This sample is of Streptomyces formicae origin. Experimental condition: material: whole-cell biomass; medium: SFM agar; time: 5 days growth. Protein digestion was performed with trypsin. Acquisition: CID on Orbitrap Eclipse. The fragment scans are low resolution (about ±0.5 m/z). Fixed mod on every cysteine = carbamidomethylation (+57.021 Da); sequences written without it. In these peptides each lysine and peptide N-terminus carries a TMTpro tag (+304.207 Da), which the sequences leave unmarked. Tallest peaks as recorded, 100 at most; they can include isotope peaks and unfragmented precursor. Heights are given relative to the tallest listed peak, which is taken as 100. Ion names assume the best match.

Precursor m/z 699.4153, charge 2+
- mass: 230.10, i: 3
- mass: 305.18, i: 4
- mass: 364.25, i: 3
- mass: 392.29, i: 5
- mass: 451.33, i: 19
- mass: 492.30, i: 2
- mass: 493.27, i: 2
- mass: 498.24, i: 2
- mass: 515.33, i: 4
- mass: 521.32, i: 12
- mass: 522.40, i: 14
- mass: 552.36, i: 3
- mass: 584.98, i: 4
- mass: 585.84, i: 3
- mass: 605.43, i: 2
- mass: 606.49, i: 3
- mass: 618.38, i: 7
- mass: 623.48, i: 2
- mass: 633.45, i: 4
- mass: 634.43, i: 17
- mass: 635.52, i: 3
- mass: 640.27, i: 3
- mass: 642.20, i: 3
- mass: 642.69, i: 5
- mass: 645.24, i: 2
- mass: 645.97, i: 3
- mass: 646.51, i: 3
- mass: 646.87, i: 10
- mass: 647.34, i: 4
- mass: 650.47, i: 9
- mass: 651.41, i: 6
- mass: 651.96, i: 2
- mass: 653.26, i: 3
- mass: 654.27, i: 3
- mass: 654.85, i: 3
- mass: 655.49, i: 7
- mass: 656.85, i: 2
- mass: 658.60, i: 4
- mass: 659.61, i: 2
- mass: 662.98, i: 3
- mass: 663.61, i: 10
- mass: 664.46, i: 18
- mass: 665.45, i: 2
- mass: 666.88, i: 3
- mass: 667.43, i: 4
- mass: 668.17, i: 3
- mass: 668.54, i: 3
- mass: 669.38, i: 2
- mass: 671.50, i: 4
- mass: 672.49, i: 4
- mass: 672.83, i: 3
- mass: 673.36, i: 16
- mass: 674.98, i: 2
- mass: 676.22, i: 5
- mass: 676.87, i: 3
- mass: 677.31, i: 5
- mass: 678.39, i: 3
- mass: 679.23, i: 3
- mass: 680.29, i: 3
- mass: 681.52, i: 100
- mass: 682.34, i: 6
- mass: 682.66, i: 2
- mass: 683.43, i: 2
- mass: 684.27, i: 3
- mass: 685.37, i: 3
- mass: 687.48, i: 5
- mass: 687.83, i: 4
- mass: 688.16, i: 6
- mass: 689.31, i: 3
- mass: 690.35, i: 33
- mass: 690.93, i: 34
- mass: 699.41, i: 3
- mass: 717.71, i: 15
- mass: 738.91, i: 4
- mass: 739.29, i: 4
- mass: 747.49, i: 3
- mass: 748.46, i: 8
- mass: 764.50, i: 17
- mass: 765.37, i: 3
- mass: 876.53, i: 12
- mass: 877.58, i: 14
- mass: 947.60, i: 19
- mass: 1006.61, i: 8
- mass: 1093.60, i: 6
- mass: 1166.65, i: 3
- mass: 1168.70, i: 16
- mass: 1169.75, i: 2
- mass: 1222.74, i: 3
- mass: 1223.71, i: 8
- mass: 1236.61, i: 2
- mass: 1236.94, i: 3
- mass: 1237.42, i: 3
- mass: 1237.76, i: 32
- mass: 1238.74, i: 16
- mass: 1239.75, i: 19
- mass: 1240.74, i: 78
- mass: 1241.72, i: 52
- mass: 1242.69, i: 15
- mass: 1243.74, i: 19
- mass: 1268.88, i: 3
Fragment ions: 364.25 is a_1, 392.29 is b_1, 451.33 is y_1, 493.27 is a_2, 521.32 is b_2, 522.40 is y_2, 606.49 is a_3, 633.45 is y_3-NH3, 634.43 is b_3, 635.52 is b_3 iso1, 650.47 is y_3, 690.35 is parent-H2O^2, 747.49 is y_4-NH3, 748.46 is b_4, 764.50 is y_4, 765.37 is y_4 iso1, 876.53 is b_5, 877.58 is y_5, 947.60 is b_6, 1006.61 is y_6
Peptide: SEINQAK
Probability: 99%
Runners-up: n/a
Formula: C48[13C]14H106N12[15N]4O19 | Error: -0.8 ppm | Matched intensity: 23% | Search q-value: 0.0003 | From protein: Putative secreted protein (KY5_4348, A0A291QCX9)